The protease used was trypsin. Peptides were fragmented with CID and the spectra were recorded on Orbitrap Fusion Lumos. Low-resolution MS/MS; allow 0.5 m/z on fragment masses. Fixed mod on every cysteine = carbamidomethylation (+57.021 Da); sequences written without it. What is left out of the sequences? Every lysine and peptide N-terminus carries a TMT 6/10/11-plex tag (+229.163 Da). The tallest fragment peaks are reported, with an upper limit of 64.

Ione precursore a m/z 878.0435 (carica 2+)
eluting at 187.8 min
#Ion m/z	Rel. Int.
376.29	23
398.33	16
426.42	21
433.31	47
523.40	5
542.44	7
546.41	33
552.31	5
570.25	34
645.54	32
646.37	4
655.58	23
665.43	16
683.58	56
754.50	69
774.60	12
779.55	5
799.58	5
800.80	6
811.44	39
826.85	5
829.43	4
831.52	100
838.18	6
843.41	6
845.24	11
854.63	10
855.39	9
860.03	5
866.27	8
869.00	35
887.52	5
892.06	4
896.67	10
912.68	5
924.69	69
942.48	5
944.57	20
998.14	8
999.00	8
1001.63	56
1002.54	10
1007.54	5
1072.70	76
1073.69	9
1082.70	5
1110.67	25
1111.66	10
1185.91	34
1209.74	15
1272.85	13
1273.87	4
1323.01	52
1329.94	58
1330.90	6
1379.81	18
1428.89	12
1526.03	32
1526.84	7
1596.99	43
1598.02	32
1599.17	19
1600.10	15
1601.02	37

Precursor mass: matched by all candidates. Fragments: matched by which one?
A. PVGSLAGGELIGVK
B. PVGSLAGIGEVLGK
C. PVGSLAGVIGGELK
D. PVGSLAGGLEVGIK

B - PVGSLAGIGEVLGK.

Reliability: 0.99
Peak assignments: [(376.29, "y1"), (398.33, "a2"), (426.42, "b2"), (433.31, "y2"), (542.44, "a4"), (546.41, "y3"), (552.31, "b4-18"), (570.25, "b4"), (645.54, "y4"), (646.37, "y4 M+1"), (655.58, "a5"), (665.43, "b5-18 or y12^2"), (683.58, "b5"), (754.50, "b6"), (774.60, "y5"), (811.44, "b7"), (831.52, "y6"), (869.00, "precursor-18^2"), (896.67, "a8"), (924.69, "b8"), (944.57, "y7"), (1001.63, "y8"), (1002.54, "y8 M+1"), (1072.70, "y9"), (1073.69, "y9 M+1"), (1082.70, "a10"), (1110.67, "b10"), (1111.66, "b10 M+1"), (1185.91, "y10"), (1209.74, "b11"), (1272.85, "y11"), (1273.87, "y11 M+1"), (1323.01, "b12"), (1329.94, "y12"), (1330.90, "y12 M+1"), (1379.81, "b13"), (1428.89, "y13")]